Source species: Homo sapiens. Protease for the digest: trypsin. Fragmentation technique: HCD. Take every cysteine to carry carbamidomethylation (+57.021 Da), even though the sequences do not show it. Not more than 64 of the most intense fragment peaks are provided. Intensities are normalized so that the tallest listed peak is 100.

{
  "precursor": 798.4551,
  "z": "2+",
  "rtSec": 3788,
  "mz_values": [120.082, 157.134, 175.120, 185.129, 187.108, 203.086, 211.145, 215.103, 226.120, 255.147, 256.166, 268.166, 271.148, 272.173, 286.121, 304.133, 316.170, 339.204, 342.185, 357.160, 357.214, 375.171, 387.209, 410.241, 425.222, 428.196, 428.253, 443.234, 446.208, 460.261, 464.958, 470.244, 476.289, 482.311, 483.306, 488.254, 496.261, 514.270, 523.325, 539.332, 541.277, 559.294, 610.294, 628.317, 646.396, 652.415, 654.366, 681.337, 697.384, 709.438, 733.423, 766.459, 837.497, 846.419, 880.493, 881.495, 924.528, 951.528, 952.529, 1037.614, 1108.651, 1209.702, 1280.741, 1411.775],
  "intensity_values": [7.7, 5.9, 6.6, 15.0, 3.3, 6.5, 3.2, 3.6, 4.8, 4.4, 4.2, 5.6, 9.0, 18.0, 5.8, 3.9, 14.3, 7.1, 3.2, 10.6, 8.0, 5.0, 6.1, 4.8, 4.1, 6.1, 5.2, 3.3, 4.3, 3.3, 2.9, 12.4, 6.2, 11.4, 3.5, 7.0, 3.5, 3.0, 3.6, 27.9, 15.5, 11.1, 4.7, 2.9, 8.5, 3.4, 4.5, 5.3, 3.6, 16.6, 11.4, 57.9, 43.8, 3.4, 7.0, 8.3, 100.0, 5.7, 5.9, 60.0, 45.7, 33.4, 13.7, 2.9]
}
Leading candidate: LAMATALSAGGLGPLPR
Probability: 99%
Alternatives: none found
Theoretical neutral mass: 1594.8865 Da
Mass error: +5.7 ppm
Matched intensity: 78%
Protein: Transforming growth factor beta activator LRRC32 (LRRC32, Q14392)
Residues: 109-125
Neutral mass: 1594.896 Da
Residues whose order the peaks leave open: L1-A2, P14-L15
Labelled peaks: y1 +R 175.120; y2 +P 272.173; y4 +PL 482.311; y5 +G 539.332; y6 +L 652.415; y7 +G 709.438; y8 +G 766.459; y9 +A 837.497; y10 +S 924.528; y11 +L 1037.614; y12 +A 1108.651; y13 +T 1209.702; y14 +A 1280.741; y15 +M 1411.775; b2 +LA 185.129; b3 +M 316.170; b4 +A 387.209; b5 +T 488.254; b6 +A 559.294; y2-NH3 255.147; y15-H2O^2+ 697.384; b5-H2O 470.244; b6-H2O 541.277; b7-H2O 654.366; a2 157.134; a5 460.261; AM internal 203.086; PL internal 211.145; LGP internal 268.166; MAT-H2O internal 286.121; MAT internal 304.133; ATAL internal 357.214; AMAT internal 375.171